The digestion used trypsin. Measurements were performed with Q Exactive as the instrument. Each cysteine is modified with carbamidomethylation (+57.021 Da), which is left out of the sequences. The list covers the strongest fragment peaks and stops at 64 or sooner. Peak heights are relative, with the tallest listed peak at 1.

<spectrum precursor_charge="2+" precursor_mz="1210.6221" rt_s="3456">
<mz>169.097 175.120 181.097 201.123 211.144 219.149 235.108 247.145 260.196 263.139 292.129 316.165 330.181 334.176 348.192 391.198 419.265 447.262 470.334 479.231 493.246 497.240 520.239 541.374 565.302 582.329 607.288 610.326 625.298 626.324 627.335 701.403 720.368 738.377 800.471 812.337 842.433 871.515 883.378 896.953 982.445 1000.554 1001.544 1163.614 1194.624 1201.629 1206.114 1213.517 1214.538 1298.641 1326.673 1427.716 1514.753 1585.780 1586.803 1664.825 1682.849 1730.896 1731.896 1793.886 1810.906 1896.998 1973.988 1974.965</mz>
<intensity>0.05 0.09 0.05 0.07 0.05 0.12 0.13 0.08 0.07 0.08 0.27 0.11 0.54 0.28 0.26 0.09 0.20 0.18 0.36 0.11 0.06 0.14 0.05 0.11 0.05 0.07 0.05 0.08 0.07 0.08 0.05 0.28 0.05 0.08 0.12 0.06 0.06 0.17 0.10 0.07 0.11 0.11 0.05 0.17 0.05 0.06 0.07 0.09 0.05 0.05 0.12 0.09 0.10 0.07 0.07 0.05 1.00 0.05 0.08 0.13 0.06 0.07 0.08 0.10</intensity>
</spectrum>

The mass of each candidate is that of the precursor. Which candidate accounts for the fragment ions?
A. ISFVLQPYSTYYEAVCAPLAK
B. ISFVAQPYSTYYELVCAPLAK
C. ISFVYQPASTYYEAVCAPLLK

C = ISFVYQPASTYYEAVCAPLLK. The number of matched b and y ions is 4 for A, 10 for B and 20 for C.

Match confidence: probable, 90%
Peak identities:
169.097: internal PA
201.123: b2
211.144: internal PL
219.149: internal FV-CO
235.108: internal SF
247.145: internal FV
260.196: y2
263.139: internal VY
292.129: internal YQ
316.165: internal SFV-H2O
330.181: b3-H2O
334.176: internal SFV
348.192: b3
391.198: internal VYQ
419.265: a4
447.262: b4
470.334: y4
497.240: internal SFVY
520.239: internal PASTY
541.374: y5
582.329: a5
610.326: b5
701.403: y6
720.368: b6-H2O
738.377: b6
800.471: y7
871.515: y8
896.953: y16-H2O^2+
1000.554: y9
1163.614: y10
1201.629: precursor-H2O^2+
1326.673: y11
1427.716: y12
1514.753: y13
1585.780: y14
1664.825: y15-H2O
1682.849: y15
1793.886: y16-NH3
1810.906: y16
1973.988: y17